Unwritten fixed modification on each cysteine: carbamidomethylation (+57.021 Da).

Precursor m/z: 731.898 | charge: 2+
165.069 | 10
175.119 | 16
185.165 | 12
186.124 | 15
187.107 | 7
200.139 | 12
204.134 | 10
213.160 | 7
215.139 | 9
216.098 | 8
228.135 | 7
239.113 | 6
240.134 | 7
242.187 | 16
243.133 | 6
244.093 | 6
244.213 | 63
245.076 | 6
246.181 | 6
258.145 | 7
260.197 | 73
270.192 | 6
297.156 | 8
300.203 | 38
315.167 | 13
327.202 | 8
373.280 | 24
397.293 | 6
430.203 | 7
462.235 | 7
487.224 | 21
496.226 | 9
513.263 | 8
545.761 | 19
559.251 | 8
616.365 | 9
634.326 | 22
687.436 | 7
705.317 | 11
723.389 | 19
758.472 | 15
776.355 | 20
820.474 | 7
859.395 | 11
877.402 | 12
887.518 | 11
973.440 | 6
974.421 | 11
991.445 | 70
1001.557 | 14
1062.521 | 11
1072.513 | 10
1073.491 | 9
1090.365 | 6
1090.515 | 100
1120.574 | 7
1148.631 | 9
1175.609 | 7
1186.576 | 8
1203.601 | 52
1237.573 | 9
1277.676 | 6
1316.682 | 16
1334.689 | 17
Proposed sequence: KGEFNEATNVILK, firm, 99%
Mods: none; Molecular formula: C65H107N17O21; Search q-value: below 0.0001; Measured neutral mass: 1461.781 Da; Residues whose order the peaks leave open: none
Assignments:
m/z 1090.52: b(10)
m/z 260.20: y(2)
m/z 991.45: b(9)
m/z 1203.60: b(11)
m/z 373.28: y(3)
m/z 487.22: b(9)-H2O²⁺
m/z 776.36: b(7)
m/z 723.39: precursor-NH3²⁺
m/z 545.76: b(10)²⁺
m/z 1334.69: y(12)
m/z 1316.68: b(12)
m/z 242.19: y(2)-H2O
m/z 758.47: y(7)
m/z 186.12: b(2)
m/z 1001.56: y(9)
m/z 315.17: b(3)
m/z 185.17: int VI-CO
m/z 877.40: b(8)
m/z 859.40: b(8)-H2O
m/z 887.52: y(8)
m/z 974.42: b(9)-NH3
m/z 705.32: b(6)
m/z 1062.52: a(10)
m/z 1072.51: b(10)-H2O
m/z 1148.63: y(10)
m/z 1073.49: b(10)-NH3
m/z 496.23: b(9)²⁺
m/z 297.16: b(3)-H2O
m/z 216.10: int TN
m/z 559.25: b(5)-NH3
m/z 327.20: int NVI
m/z 1186.58: b(11)-NH3
m/z 430.20: b(8)-H2O²⁺
m/z 1175.61: a(11)
m/z 687.44: y(6)
m/z 213.16: int VI
m/z 462.24: b(4)
m/z 244.09: int NE
m/z 1277.68: y(11)
m/z 973.44: b(9)-H2O

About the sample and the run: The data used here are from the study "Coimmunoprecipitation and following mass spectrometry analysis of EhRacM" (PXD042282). The origin of the sample is Entamoeba histolytica HM-1:IMSS. Experimental condition: strain: HM-1:IMSS; material: trophozoites; genotype: HA-EhRacM overexpression; treatment: DSP crosslinking; medium: BIS medium; extract: anti-HA co-immunoprecipitation eluate. The protease here was trypsin. Run on Orbitrap Fusion Lumos.